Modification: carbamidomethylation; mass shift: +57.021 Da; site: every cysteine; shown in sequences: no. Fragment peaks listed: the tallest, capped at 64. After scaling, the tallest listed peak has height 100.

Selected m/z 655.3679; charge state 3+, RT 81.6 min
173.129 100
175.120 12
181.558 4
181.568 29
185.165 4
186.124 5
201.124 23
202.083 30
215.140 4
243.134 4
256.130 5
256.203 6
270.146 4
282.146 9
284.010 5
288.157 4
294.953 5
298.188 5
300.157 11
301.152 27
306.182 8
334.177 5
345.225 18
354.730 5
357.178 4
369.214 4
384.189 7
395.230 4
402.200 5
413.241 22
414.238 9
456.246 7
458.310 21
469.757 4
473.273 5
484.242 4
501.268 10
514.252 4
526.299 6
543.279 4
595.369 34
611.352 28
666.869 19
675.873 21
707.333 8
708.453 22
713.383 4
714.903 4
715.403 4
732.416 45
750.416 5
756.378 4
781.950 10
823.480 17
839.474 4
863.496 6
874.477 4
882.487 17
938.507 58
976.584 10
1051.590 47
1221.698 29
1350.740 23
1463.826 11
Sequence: SISNVLEK[Acetyl]IDDIHIK[Acetyl]R (confidence 90%)
Mods: acetylation on K8 and acetylation on K15 | Molecular formula: C86H146N24O28 | Theoretical neutral mass: 1963.0738 Da | Precursor error: +4.1 ppm | Species: Saccharomyces cerevisiae | Observed mass: 1963.082 Da
Identified fragments: a2 173.129, y1 175.120, b2 201.124, int. SN 202.083, int. LE-CO 215.140, int. LE 243.134, b3-H2O 270.146, int. EK[Acetyl]-H2O 282.146, b3 288.157, y4 2+ 298.188, int. EK[Acetyl] 300.157, int. SNV 301.152, y2 345.225, y5 2+ 354.730, b4-H2O 384.189, int. LEK[Acetyl]-H2O 395.230, b4 402.200, int. LEK[Acetyl] 413.241, int. ISNV 414.238, int. NVLE 456.246, y3 458.310, y7 2+ 469.757, a5 473.273, b5-NH3 484.242, b5 501.268, int. K[Acetyl]IDD 514.252, y8 2+ 526.299, y4 595.369, y9 2+ 611.352, y10-H2O 2+ 666.869, y10 2+ 675.873, y5 708.453, y11 2+ 732.416, y12 2+ 781.950, y6 823.480, y14 2+ 882.487, y7 938.507, y8 1051.590, y9 1221.698, y10 1350.740, y11 1463.826

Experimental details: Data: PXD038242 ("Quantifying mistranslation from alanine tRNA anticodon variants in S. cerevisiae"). Derived from Saccharomyces cerevisiae. Experimental condition: material: cells; medium: medium lacking leucine and uracil. Proteolytic enzyme: trypsin. Spectra from Orbitrap Eclipse, fragmentation method HCD.